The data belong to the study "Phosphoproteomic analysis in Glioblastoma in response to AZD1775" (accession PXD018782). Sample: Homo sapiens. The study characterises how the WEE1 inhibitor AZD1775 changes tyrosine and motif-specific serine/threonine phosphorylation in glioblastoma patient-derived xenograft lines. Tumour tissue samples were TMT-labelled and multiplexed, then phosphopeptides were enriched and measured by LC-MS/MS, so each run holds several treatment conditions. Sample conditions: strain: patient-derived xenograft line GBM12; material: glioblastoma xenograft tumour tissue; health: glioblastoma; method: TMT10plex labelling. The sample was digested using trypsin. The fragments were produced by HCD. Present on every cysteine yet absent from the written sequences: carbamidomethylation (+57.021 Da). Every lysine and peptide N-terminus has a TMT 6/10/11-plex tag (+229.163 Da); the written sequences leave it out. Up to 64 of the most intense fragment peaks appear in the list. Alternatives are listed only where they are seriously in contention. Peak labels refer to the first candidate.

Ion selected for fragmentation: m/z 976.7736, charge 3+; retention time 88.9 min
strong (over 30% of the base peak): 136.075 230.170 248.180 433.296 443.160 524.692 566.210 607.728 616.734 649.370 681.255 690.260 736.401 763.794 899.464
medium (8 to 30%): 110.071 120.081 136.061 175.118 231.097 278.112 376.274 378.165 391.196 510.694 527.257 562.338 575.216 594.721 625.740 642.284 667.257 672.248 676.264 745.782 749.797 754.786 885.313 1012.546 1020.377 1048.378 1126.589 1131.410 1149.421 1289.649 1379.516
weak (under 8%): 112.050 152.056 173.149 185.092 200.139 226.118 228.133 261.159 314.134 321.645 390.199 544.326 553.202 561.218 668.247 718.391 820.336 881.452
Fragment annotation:
376.274 → y1
433.296 → y2
562.338 → y3
649.370 → y4
736.401 → y5
899.464 → y6
1012.546 → y7
1126.589 → y8
1289.649 → y9
390.199 → b1
527.257 → b2
642.284 → b3
321.645 → b3++
885.313 → b4
443.160 → b4++
1048.378 → b5
524.692 → b5++
1149.421 → b6
575.216 → b6++
625.740 → b7++
1379.516 → b8
690.260 → b8++
763.794 → b9++
820.336 → b10++
544.326 → y3-H2O
718.391 → y5-H2O
881.452 → y6-H2O
1131.410 → b6-H2O
566.210 → b6-H2O++
616.734 → b7-H2O++
681.255 → b8-H2O++
754.786 → b9-H2O++
1020.377 → a5
200.139 → int NL-CO
228.133 → int NL
231.097 → int TE
261.159 → int FL
278.112 → int YN
378.165 → int TEF
391.196 → int LYN
110.071 → immonium H
120.081 → immonium F
136.075 → immonium Y
230.170 → cleaved tag
Peptide call: CHDY(ph)YTTEFLYNLYSSEGK, very high
Mods: phosphorylation on Y4
Theoretical neutral mass: 2927.3131 Da
Explained intensity: 80%
Source protein: ATP-dependent 6-phosphofructokinase, liver type (PFKL, P17858)
Species: Homo sapiens
Precursor neutral mass: 2927.299 Da
Stretches of unproven order: none